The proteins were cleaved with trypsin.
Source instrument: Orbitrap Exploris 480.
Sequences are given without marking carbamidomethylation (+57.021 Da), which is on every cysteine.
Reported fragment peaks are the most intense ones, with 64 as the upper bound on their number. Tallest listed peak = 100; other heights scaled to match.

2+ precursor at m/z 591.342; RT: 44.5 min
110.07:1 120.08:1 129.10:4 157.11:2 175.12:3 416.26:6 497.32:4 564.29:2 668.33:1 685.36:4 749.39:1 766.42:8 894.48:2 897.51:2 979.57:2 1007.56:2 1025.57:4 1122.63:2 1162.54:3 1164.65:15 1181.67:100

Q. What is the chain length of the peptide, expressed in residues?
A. 10 residues long.

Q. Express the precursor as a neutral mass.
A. First m/z − 1.00728, then × 2: 1180.669 Da.

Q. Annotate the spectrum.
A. prec at 1181.67, b7 at 766.42, y3 at 416.26, y9 at 1025.57, b4 at 497.32, y6 at 685.36, y1 at 175.12, b8 at 894.48, y8 at 897.51, b9 at 1007.56, a9 at 979.57, y1-H2O at 157.11, b7-NH3 at 749.39, y6-NH3 at 668.33

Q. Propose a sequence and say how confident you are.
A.
  RQVIPGDQLR (prob. 0.99)

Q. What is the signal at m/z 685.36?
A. It is y6 at m/z 685.36: the last 6 residues (PGDQLR), charge 1+.

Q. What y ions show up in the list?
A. y1, y3, y6, y8 and y9.